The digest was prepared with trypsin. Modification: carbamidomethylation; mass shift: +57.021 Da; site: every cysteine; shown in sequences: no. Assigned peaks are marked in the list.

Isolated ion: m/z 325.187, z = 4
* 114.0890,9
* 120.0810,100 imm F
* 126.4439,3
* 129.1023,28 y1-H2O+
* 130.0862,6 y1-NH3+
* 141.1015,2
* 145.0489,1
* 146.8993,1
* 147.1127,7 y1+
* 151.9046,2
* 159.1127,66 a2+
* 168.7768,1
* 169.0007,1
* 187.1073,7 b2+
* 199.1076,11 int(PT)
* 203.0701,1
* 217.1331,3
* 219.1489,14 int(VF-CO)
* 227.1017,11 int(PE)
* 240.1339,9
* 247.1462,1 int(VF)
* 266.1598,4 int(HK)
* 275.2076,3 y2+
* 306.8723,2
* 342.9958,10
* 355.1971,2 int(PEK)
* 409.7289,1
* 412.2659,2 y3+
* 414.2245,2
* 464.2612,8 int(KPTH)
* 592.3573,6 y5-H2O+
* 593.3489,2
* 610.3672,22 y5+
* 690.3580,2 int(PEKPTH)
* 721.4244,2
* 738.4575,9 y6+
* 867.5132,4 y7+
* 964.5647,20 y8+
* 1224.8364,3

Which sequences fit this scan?
1. SVFPEKPTHKK, 0.99

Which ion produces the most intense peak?
mz=120.0810; ion=imm F; description=the immonium ion of phenylalanine

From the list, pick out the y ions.
y1, y2, y3, y5, y6, y7 and y8.

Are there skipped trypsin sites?
1, after K10.